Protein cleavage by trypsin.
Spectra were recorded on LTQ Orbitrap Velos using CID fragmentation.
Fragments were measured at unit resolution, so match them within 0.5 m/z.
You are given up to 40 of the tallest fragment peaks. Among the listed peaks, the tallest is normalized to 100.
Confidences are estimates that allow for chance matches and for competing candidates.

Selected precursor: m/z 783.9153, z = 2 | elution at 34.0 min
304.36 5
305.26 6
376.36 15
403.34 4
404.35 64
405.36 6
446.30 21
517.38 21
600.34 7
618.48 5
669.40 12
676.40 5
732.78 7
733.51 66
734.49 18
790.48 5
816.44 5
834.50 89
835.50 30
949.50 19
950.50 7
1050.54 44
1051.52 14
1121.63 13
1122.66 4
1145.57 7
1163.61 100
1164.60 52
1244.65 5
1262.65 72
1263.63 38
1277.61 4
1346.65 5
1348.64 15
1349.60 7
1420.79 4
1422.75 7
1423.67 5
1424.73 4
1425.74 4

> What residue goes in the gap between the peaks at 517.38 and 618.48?
Subtraction gives 101.10, which matches the residue mass of threonine (T) (101.05).

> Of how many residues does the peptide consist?
Number of residues: 12.

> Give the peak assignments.
1163.61 -> y11, 834.50 -> y8 or b5, 733.51 -> b4 or y7, 404.35 -> b1, 1164.60 -> y11 M+1, 1050.54 -> y10, 517.38 -> b2, 446.30 -> y4, 949.50 -> y9, 376.36 -> a1, 1051.52 -> y10 M+1, 1121.63 -> b8, 600.34 -> b3-H2O, 950.50 -> y9 M+1, 1145.57 -> y11-H2O, 405.36 -> b1 M+1, 816.44 -> y8-H2O, 618.48 -> b3, 676.40 -> y6, 1277.61 -> b10-H2O, 1122.66 -> b8 M+1

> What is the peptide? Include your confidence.
[iTRAQ8plex]-VLTDTGTESSPR (99%)

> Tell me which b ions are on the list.
b1, b2, b3 and b8.